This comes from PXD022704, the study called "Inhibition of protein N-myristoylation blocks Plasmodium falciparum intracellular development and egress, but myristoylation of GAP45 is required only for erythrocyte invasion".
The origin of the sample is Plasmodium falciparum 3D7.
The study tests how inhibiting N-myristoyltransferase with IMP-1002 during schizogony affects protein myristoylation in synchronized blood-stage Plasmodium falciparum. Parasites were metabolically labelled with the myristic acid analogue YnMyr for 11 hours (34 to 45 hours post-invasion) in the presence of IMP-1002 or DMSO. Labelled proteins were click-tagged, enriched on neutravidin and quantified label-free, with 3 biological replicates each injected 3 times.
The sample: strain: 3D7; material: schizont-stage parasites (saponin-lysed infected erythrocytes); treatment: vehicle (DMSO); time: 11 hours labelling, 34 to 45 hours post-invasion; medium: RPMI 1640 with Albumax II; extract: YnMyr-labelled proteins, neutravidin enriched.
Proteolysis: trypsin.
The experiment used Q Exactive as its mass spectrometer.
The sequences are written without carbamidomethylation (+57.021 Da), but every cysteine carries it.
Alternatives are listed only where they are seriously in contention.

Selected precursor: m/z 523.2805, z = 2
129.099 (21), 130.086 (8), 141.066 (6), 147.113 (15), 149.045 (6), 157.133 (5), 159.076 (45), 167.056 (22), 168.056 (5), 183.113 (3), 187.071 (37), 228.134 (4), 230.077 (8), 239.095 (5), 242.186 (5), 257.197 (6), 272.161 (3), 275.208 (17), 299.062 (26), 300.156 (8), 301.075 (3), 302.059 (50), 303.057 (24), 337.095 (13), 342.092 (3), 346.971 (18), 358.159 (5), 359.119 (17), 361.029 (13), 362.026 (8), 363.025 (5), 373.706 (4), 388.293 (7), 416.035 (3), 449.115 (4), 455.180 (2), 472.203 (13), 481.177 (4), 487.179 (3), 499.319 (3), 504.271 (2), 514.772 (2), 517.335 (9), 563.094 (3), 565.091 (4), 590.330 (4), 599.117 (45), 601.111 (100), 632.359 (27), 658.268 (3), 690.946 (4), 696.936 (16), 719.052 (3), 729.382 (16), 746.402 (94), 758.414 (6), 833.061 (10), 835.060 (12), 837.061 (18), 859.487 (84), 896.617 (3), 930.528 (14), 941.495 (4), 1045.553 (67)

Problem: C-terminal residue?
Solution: K (lysine).

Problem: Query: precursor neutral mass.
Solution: By the relation M = (m/z − 1.00728) × 2, M is 1044.546 Da.

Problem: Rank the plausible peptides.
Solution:
1. N[Deamidated]ALNDEIKK (high, 99%)

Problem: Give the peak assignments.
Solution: 147.113 y1, 275.208 y2, 388.293 y3, 517.335 y4, 632.359 y5, 746.402 y6, 373.706 y6^2, 859.487 y7, 930.528 y8, 187.071 b2, 300.156 b3, 658.268 b6, 130.086 y1-NH3, 257.197 y2-H2O, 499.319 y4-H2O, 729.382 y6-NH3, 159.076 a2, 272.161 a3, 514.772 p-NH3^2, 1045.553 p, 358.159 DEI internal, 359.119 NDE internal, 472.203 LNDE internal

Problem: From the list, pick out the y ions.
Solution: y1, y2, y3, y4, y5, y6, y7 and y8.

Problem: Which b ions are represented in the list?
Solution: b2, b3 and b6.

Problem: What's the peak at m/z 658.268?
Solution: m/z 658.268 is labelled b6, which refers to the first 6 residues (NALNDE), charge 1+.